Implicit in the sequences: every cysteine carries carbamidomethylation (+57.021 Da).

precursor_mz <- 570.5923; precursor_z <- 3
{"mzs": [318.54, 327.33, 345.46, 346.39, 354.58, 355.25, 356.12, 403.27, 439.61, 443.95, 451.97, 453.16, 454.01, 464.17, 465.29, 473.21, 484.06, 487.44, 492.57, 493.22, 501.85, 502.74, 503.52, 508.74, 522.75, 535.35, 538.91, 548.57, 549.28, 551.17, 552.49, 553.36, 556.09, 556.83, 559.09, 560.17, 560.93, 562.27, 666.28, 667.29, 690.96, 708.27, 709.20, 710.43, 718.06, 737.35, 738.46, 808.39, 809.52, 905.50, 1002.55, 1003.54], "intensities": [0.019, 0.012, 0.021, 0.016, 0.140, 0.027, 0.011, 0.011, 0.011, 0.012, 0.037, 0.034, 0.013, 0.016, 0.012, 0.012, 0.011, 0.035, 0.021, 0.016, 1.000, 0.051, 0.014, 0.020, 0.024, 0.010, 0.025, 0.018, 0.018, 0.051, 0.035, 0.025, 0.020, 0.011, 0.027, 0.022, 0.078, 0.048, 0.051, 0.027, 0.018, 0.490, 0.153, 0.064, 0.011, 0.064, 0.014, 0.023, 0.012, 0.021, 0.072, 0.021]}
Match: unassigned
Neutral mass: 1708.755 Da

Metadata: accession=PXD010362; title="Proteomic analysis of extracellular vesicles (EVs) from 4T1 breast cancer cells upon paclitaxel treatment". Species: Mus musculus. Instrument for these spectra: LTQ Orbitrap Elite. Expect fragment mass errors of up to 0.5 m/z.